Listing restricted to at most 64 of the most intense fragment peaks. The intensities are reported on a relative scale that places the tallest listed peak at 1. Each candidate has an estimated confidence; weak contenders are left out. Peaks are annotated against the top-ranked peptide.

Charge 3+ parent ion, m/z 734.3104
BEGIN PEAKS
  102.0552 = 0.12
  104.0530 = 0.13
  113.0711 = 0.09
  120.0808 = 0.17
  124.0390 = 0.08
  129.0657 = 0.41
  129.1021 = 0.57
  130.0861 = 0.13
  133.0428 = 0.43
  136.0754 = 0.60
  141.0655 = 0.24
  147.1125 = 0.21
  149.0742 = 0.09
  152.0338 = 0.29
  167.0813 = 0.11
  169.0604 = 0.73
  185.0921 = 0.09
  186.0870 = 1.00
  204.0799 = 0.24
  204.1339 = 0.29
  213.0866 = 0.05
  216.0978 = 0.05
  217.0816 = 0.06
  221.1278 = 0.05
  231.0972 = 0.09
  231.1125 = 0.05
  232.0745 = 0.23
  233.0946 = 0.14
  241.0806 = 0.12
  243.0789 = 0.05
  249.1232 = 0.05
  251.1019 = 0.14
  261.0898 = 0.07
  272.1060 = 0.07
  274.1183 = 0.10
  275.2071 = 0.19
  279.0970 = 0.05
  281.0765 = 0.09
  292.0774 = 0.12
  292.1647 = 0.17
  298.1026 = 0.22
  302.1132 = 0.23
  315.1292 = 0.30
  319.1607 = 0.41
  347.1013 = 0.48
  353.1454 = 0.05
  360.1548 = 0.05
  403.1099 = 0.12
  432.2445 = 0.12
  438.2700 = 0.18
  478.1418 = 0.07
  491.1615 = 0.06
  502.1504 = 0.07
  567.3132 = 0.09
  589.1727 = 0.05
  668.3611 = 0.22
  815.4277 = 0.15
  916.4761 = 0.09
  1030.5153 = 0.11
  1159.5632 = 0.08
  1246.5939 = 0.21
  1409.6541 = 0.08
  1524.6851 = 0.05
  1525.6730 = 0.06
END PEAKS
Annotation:
  147.1125 y(1)
  275.2071 y(2)
  438.2700 y(3)
  567.3132 y(4)
  668.3611 y(5)
  815.4277 y(6)
  916.4761 y(7)
  1030.5153 y(8)
  1159.5632 y(9)
  1246.5939 y(10)
  1409.6541 y(11)
  1524.6851 y(12)
  186.0870 b(2)
  315.1292 b(3)
  129.1021 y(1)-H2O
  130.0861 y(1)-NH3
  169.0604 b(2)-NH3
  298.1026 b(3)-NH3
  589.1727 b(5)-NH3
  204.0799 internal C[Carbamidomethyl]A-CO
  213.0866 internal TE-H2O
  216.0978 internal NT
  217.0816 internal SE
  221.1278 internal TF-CO
  231.0972 internal TE
  231.1125 internal TF-H2O
  232.0745 internal C[Carbamidomethyl]A
  233.0946 internal EM-CO
  243.0789 internal EM-H2O
  249.1232 internal TF
  251.1019 internal YS
  261.0898 internal EM
  279.0970 internal DY
  292.0774 internal MC[Carbamidomethyl]
  292.1647 internal YK
  347.1013 internal C[Carbamidomethyl]AD
  478.1418 internal MC[Carbamidomethyl]AD
  102.0552 E immonium
  104.0530 M immonium
  120.0808 F immonium
  133.0428 C(cam) immonium
  136.0754 Y immonium
Match: GQEMC[Carbamidomethyl]ADYSENTFTEYKK
Match confidence: 99%
Mods: carbamidomethylation on C5
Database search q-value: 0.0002
Protein match: Vitamin D-binding protein (Gc, P04276)
Measured neutral mass: 2199.909 Da

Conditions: Organism: Rattus norvegicus. The sample: method: nanoLC-MS/MS, data-dependent acquisition, label-free. Digestion of the proteins employed trypsin.